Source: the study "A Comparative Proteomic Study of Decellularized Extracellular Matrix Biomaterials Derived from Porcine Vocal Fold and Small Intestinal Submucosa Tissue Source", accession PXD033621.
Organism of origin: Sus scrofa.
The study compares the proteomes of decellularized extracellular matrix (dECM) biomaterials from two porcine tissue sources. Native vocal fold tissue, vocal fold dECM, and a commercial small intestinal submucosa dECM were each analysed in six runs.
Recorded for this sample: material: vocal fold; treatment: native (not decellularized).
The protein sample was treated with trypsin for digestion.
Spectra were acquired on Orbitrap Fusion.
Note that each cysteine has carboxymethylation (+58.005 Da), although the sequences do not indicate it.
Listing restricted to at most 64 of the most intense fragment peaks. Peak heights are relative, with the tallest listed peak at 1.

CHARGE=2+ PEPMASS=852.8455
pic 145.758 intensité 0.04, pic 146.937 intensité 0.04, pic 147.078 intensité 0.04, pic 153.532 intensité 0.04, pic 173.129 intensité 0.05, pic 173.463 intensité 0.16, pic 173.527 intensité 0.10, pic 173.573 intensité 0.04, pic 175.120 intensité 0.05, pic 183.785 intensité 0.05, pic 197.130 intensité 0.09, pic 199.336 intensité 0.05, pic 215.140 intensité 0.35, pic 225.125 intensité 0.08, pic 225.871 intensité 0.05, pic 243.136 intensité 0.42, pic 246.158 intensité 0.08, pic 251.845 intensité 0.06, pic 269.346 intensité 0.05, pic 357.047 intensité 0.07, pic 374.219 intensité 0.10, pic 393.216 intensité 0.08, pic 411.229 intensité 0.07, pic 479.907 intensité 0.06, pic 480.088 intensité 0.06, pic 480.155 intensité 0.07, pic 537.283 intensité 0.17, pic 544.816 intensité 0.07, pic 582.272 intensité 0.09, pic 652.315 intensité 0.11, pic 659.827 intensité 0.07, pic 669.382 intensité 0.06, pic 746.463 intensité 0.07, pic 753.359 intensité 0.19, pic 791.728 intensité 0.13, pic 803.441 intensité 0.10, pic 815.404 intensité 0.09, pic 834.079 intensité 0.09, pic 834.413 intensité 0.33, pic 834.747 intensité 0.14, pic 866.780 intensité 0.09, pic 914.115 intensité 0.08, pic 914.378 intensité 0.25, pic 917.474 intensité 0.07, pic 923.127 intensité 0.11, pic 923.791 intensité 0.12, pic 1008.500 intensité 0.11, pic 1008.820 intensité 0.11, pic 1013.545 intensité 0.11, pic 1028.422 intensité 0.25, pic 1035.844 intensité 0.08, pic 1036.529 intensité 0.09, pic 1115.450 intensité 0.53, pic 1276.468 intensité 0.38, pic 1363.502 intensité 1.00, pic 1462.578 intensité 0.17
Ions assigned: 175.120 y1 +R, 246.158 y2 +A, 374.219 y3 +Q, 537.283 y4 +Y, 652.315 y5 +D, 753.359 y6 +T, 914.378 y7 +C, 1028.422 y8 +N, 1115.450 y9 +S, 1276.468 y10 +C, 1363.502 y11 +S, 1462.578 y12 +V, 243.136 b2 +EL, 225.125 b2-H2O, 411.229 b4-H2O, 215.140 a2
Proposed sequence: ELVSCSNCTDYQAR
Match confidence: confident
Modified residues: only the fixed ones
Elemental formula: C67H105N19O29S2
Theoretical neutral mass: 1703.6767 Da
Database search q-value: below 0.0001
Precursor neutral mass: 1703.676 Da
Order not shown by the fragments: E1-L2